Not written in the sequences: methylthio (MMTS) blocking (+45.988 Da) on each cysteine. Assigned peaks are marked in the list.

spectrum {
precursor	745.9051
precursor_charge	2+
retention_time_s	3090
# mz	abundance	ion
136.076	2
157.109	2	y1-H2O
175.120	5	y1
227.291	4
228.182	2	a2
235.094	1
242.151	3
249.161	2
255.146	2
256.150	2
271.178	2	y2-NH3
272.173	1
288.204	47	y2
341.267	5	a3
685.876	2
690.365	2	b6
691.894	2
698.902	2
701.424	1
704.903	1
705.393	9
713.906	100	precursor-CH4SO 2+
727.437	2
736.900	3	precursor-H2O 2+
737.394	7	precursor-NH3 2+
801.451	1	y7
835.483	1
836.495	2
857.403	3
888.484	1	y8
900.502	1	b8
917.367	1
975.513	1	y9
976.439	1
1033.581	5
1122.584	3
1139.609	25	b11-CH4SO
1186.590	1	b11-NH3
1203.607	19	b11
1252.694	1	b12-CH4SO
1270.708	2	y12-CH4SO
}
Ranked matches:
* RVIM[Oxidation]SSPLSTDLR (confident)
Elemental formula: C62H111N19O21S
Explained intensity: 81%
Bonds covered: 6 of 12
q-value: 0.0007
Species: Arabidopsis thaliana
Neutral mass: 1489.796 Da
Order not shown by the fragments: R1-M4, P7-L8, S9-D11

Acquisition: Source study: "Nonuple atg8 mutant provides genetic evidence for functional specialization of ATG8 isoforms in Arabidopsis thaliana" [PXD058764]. This sample is of Arabidopsis thaliana origin. Experimental condition: strain: Col-0; material: seedlings, 7-day-old; extract: streptavidin pull-down of biotinylated proteins, on-bead trypsin digest. Protease for the digest: trypsin. How were the spectra acquired? On Orbitrap Exploris 480, using HCD.